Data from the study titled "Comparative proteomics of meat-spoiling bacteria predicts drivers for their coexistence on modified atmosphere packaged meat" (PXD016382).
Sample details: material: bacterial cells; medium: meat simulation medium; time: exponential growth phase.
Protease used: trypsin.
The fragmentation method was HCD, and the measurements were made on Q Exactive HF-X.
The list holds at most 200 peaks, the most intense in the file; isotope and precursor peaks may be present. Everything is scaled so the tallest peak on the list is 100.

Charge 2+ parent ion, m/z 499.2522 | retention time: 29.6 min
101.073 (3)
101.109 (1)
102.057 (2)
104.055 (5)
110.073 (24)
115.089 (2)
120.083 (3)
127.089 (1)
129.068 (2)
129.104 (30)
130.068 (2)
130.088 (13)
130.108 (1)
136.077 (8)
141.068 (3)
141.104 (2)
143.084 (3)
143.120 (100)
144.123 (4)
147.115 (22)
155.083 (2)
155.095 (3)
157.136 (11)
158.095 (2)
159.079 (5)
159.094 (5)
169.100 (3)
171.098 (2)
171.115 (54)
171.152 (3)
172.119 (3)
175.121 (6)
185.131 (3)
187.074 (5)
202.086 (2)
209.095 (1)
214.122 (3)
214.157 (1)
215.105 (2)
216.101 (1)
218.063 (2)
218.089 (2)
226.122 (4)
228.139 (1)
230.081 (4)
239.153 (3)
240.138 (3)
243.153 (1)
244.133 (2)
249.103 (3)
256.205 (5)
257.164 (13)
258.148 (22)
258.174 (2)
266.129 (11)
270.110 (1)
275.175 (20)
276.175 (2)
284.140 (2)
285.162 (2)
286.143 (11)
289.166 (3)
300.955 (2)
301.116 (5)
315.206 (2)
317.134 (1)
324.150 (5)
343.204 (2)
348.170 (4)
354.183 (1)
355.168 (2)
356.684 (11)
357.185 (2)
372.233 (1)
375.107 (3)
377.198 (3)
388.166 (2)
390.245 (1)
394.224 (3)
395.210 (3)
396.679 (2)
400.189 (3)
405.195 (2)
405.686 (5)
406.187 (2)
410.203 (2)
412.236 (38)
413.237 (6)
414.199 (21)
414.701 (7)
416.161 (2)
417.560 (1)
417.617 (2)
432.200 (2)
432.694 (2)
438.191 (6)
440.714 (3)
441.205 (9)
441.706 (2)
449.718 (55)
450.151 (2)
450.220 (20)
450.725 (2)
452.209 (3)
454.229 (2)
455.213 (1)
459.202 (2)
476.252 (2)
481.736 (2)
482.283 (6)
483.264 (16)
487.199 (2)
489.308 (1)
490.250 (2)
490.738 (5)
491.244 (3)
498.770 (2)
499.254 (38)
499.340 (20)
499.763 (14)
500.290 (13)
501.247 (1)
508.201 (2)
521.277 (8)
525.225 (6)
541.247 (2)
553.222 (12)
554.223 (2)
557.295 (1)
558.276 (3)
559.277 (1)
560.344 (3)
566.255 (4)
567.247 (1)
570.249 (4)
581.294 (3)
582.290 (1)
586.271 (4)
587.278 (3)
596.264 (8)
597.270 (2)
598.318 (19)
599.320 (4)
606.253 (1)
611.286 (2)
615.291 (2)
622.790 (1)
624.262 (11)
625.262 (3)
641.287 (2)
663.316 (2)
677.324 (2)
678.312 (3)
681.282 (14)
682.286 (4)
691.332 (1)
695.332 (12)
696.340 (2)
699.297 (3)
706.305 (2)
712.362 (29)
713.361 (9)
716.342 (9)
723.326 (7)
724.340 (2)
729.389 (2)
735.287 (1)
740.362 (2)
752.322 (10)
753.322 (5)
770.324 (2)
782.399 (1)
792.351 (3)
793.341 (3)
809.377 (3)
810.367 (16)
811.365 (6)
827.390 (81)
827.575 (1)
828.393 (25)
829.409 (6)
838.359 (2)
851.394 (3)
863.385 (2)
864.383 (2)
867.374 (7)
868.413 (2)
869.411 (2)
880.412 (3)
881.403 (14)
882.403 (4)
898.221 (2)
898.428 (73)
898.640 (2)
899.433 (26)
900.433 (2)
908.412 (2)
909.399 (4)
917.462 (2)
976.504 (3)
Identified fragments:
y1 +K: 147.115
y2 +Q: 275.175
y3 +H: 412.236
y4 +W: 598.318
y5 +N: 712.362
y5^2+: 356.684
y6 +D: 827.390
y6^2+: 414.199
y7 +A: 898.428
y7^2+: 449.718
b2 +VA: 171.115
b3 +D: 286.143
b4 +N: 400.189
b5 +W: 586.271
b6 +H: 723.326
b7 +Q: 851.394
y1-18: 129.104
y1-17: 130.088
y2-18: 257.164
y3-18: 394.224
y3-17: 395.210
y4-17: 581.294
y5-17: 695.332
y5-17^2+: 348.170
y6-18: 809.377
y6-17: 810.367
y6-18^2+: 405.195
y6-17^2+: 405.686
y7-18: 880.412
y7-17: 881.403
y7-18^2+: 440.714
y7-17^2+: 441.205
b6-17: 706.305
a2: 143.120
a3: 258.148
a5: 558.276
prec-18^2+: 490.250
prec-17^2+: 490.738
prec^2+: 499.254
internal AD-28: 159.079
internal AD: 187.074
internal DN-28: 202.086
internal DN: 230.081
internal HQ: 266.129
internal ADN: 301.116
internal WH: 324.150
internal DNW: 416.161
internal NWH: 438.191
internal WHQ: 452.209
internal ADNW: 487.199
internal DNWH: 553.222
internal NWHQ: 566.255
Q immonium: 101.073
K immonium: 101.109
H immonium: 110.073
W immonium: 159.094
y1-18 iso1: 130.108
a2 iso1: 144.123
b2 iso1: 172.119
y5^2+ iso1: 357.185
y6-17^2+ iso1: 406.187
y3 iso1: 413.237
y6^2+ iso1: 414.701
y7-17^2+ iso1: 441.706
y7^2+ iso1: 450.220
y7^2+ iso2: 450.725
prec-17^2+ iso1: 491.244
internal DNWH iso1: 554.223
a5 iso1: 559.277
b5 iso1: 587.278
y4 iso1: 599.320
y5-17 iso1: 696.340
y5 iso1: 713.361
y6-17 iso1: 811.365
y6 iso1: 828.393
y7-17 iso1: 882.403
y7 iso1: 899.433
y7 iso2: 900.433
Possible identities:
* VADNWHQK: 0.99
Calculated monoisotopic mass: 996.4777 Da
Error: +12.1 ppm
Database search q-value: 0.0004
Source protein: Aspartyl/glutamyl-tRNA(Asn/Gln) amidotransferase subunit C (gatC, A0AB35G1W9)
Protein's organism: Leuconostoc gelidum
Neutral mass: 996.490 Da
Termini: one end was not made by the enzyme
Residues the ladder does not order: none